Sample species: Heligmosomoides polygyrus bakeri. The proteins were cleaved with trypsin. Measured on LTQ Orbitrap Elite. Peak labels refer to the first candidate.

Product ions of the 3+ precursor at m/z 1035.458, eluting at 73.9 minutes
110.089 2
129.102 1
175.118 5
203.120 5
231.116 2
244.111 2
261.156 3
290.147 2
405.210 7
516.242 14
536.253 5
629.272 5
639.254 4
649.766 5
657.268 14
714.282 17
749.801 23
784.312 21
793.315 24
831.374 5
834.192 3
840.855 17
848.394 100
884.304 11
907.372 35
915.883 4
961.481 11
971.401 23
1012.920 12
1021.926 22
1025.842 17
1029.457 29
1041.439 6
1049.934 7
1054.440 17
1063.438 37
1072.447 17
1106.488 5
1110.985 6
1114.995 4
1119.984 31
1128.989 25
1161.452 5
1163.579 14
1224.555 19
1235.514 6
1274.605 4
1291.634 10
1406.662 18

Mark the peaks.
mz,ion
261.156,y2
405.210,y4
536.253,y5
848.394,y8
961.481,y9
1163.579,y11
1291.634,y12
1406.662,y13
1224.555,y22^2
231.116,b2
657.268,b6
1161.452,b10
649.766,b11^2
714.282,b12^2
749.801,b13^2
793.315,b14^2
907.372,b16^2
971.401,b17^2
1021.926,b18^2
1072.447,b19^2
1128.989,b20^2
129.102,y1-H2O
831.374,y8-NH3
1274.605,y12-NH3
639.254,b6-H2O
784.312,b14-H2O^2
840.855,b15-H2O^2
1012.920,b18-H2O^2
1063.438,b19-H2O^2
1119.984,b20-H2O^2
203.120,a2
629.272,a6
1029.457,prec-H2O^3

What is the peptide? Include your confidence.
MVDSSHPEYDHEASIDQTTIPSQMGSNK [very high]

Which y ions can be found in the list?
y2, y4, y5, y8, y9, y11, y12, y13 and y22.

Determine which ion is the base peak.
For m/z 848.394, the assignment is y8: the last 8 residues (PSQMGSNK), charge 1+.